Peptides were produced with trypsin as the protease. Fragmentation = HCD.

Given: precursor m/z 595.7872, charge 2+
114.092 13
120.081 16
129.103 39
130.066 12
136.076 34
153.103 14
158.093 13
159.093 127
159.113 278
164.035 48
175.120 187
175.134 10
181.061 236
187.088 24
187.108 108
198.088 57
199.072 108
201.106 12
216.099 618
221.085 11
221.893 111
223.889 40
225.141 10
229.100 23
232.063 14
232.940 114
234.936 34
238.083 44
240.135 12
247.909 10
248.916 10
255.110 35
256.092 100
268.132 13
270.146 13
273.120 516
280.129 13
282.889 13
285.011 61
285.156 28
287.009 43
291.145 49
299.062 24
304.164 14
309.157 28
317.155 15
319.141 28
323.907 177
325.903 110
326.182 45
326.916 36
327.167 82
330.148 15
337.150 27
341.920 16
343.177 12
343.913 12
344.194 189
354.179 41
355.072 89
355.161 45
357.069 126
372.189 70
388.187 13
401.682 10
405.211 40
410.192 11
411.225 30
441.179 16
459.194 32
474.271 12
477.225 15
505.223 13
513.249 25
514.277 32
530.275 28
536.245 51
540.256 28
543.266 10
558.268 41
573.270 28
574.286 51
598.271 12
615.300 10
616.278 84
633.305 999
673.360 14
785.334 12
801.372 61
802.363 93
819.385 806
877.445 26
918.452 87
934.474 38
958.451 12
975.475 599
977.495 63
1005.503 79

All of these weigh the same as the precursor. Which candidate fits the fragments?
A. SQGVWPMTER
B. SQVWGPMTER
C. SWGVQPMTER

(A)

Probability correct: 0.99
Explained peaks: 158.093 -> y1-17 | 159.093 -> immonium W | 175.120 -> y1 | 198.088 -> b2-18 | 199.072 -> b2-17 | 201.106 -> PM-28 internal | 216.099 -> b2 | 229.100 -> PM internal | 255.110 -> b3-18 | 256.092 -> b3-17 | 273.120 -> b3 | 285.156 -> QGV internal | 304.164 -> y2 | 317.155 -> y5^2+ | 330.148 -> PMT internal | 343.177 -> GVW internal | 344.194 -> a4 | 354.179 -> b4-18 | 355.161 -> b4-17 | 372.189 -> b4 | 388.187 -> y3-17 | 401.682 -> y6-17^2+ | 405.211 -> y3 | 410.192 -> y6^2+ | 459.194 -> PMTE internal | 530.275 -> a5 | 540.256 -> b5-18 | 543.266 -> y9-18^2+ | 558.268 -> b5 | 616.278 -> y5-17 | 633.305 -> y5 | 801.372 -> y6-18 | 802.363 -> y6-17 | 819.385 -> y6 | 918.452 -> y7 | 958.451 -> y8-17 | 975.475 -> y8